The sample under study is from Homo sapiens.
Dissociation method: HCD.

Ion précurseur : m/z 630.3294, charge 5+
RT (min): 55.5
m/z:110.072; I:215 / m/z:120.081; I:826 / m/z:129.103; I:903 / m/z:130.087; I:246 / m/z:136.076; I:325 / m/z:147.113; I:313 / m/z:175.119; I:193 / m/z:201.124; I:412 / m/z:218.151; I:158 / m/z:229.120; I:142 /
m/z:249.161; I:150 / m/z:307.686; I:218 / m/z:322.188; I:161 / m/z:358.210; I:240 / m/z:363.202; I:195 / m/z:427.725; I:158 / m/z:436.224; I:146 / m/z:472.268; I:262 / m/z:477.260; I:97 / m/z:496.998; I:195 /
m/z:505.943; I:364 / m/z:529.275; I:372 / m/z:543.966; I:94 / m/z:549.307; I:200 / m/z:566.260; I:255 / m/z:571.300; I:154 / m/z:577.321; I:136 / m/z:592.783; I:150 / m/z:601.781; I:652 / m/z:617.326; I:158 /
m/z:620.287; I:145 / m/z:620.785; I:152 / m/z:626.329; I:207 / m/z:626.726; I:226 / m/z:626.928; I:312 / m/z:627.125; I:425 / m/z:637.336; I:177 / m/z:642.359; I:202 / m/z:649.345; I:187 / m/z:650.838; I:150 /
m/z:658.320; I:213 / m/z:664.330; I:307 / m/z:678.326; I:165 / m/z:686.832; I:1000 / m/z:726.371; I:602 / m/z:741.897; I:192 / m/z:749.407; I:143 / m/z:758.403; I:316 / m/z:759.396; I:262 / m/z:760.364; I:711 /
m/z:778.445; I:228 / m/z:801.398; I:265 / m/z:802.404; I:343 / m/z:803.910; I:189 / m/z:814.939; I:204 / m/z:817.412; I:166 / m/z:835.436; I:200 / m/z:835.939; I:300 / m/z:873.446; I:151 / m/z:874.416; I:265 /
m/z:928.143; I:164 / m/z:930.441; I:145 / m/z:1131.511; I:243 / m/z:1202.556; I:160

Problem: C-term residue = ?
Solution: K, lysine.

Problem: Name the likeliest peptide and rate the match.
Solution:
1. REKDLTEVSTLKDLFGLASNEHDLSMAK: 0.99

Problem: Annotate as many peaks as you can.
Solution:
| m/z | ion |
|---|---|
| 110.07 | Imm-H |
| 120.08 | Imm-F |
| 129.10 | y1-H2O |
| 130.09 | y1-NH3 |
| 147.11 | y1 |
| 201.12 | y2-NH3 |
| 218.15 | y2 |
| 229.12 | internal DL |
| 363.20 | b6-H2O++ |
| 427.73 | b7-H2O++ |
| 436.22 | y4 |
| 477.26 | b8-H2O++ |
| 505.94 | b13+++ |
| 529.28 | b4 |
| 549.31 | y5 |
| 566.26 | y10++ |
| 571.30 | b10-H2O++ |
| 592.78 | y11-H2O++ |
| 601.78 | y11++ |
| 626.73 | p-H2O^5 |
| 626.93 | p-NH3^5 |
| 627.13 | p-NH3^5 isotope |
| 642.36 | b5 |
| 658.32 | y12++ |
| 664.33 | y6 |
| 678.33 | y13-NH3++ |
| 686.83 | y13++ |
| 726.37 | y20+++ |
| 749.41 | b13-H2O++ |
| 758.40 | b13++ |
| 759.40 | y21+++ |
| 760.36 | y14++ |
| 801.40 | y7 |
| 802.40 | y22+++ |
| 814.94 | b14++ |
| 874.42 | y16++ |
| 930.44 | y8 |
| 1131.51 | y10 |
| 1202.56 | y11 |

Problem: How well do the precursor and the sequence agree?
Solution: Theoretical m/z 630.3256; mass error +6.0 ppm.

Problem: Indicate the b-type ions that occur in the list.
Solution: b4, b5, b13 and b14.